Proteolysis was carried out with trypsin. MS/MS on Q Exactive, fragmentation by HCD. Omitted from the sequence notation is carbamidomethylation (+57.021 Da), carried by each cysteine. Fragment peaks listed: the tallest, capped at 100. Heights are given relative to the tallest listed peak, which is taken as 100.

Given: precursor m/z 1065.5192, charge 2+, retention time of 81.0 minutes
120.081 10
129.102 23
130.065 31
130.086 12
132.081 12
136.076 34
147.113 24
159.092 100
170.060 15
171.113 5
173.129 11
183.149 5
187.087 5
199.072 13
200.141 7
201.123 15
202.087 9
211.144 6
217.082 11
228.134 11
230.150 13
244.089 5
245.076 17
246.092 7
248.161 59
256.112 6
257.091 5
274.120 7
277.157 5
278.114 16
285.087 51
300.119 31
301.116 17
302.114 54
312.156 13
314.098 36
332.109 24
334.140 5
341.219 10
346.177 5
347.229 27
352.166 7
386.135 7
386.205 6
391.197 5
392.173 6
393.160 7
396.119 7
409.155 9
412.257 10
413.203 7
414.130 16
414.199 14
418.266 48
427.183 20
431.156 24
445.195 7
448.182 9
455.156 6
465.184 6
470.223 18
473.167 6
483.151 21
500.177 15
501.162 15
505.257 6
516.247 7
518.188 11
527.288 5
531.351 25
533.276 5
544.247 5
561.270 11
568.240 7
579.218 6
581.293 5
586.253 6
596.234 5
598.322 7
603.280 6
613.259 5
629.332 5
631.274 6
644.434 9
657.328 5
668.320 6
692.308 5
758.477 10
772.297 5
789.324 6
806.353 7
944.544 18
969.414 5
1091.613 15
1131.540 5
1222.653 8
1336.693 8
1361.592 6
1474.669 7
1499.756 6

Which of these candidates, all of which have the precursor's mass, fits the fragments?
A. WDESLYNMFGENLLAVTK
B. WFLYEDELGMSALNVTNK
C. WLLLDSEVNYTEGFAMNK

Which one? A, WDESLYNMFGENLLAVTK. A count of matched b and y ions gives 16 for A, 1 for B and 1 for C.

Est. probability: 0.99
Matched peaks: y1 = 147.113 | y2 = 248.161 | y3 = 347.229 | y4 = 418.266 | y5 = 531.351 | y6 = 644.434 | y7 = 758.477 | y9 = 944.544 | y10 = 1091.613 | y11 = 1222.653 | y12 = 1336.693 | y13 = 1499.756 | b2 = 302.114 | b3 = 431.156 | b4 = 518.188 | b5 = 631.274 | y1-H2O = 129.102 | y1-NH3 = 130.086 | y2-H2O = 230.150 | b4-H2O = 500.177 | b5-H2O = 613.259 | a2 = 274.120 | a5 = 603.280 | int(AV) = 171.113 | int(SL-CO) = 173.129 | int(ES-H2O) = 199.072 | int(NL-CO) = 200.141 | int(SL) = 201.123 | int(ES) = 217.082 | int(NL) = 228.134 | int(DE) = 245.076 | int(NM) = 246.092 | int(LY) = 277.157 | int(YN) = 278.114 | int(GEN) = 301.116 | int(DES-H2O) = 314.098 | int(DES) = 332.109 | int(FGE) = 334.140 | int(NLL) = 341.219 | int(LYN) = 391.197 | int(NMF) = 393.160 | int(YNM) = 409.155 | int(NLLA) = 412.257 | int(GENL) = 414.199 | int(DESL) = 445.195 | int(FGEN) = 448.182 | int(MFGE) = 465.184 | immonium F = 120.081 | immonium Y = 136.076 | immonium W = 159.092